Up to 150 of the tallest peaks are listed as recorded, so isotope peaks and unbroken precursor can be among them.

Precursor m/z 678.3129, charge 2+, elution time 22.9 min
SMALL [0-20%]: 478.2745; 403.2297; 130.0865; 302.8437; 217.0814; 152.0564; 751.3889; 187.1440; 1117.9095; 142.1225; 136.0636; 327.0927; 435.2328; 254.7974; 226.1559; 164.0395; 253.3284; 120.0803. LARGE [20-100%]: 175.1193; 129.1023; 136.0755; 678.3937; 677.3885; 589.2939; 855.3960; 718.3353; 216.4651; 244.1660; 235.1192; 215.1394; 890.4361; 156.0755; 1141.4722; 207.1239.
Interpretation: LTGNDHEGEIDR
Certainty: 0.99
Molecular formula: C54H86N18O23
Monoisotopic mass: 1354.6113 Da
Mass error: -0.1 ppm
Explained intensity: 32%
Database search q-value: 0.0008
Order not shown by the fragments: L1-T2, G3-D5, G8-E9, I10-D11
Fragment annotation: [(175.1193, "y1"), (589.2939, "y5"), (855.3960, "y7"), (718.3353, "y6"), (244.1660, "a3"), (215.1394, "b2"), (403.2297, "y3"), (187.1440, "a2")]

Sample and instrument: The sample: material: conidial surface peptides (trypsin shaving); medium: potato dextrose agar. Peptides were generated by digestion with trypsin. Measurements were performed with Q Exactive HF as the instrument.